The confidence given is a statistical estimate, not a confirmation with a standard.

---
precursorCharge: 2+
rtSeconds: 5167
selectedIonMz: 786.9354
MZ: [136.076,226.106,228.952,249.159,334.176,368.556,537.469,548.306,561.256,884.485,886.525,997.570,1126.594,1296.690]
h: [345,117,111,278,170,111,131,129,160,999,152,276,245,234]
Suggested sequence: IYGLELPLLQEER 90%
Precursor error: +0.2 ppm; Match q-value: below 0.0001; Residues whose order the peaks leave open: I1-G3, P7-L9, Q10-R13
Labelled peaks:
mz,ion
561.256,y4
884.485,y7
997.570,y8
1126.594,y9
334.176,b3
249.159,a2
136.076,imm. Y

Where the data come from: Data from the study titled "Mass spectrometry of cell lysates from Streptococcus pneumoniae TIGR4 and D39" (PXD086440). The study's record names Streptococcus pneumoniae TIGR4 and Streptococcus pneumoniae D39. The sample: strain: TIGR4; genotype: wild type; material: cell lysate; extract: size-exclusion fractions 4-5, >10 kDa, SDS-PAGE band. Proteolysis was carried out with trypsin. The experiment used Q Exactive HF as its mass spectrometer.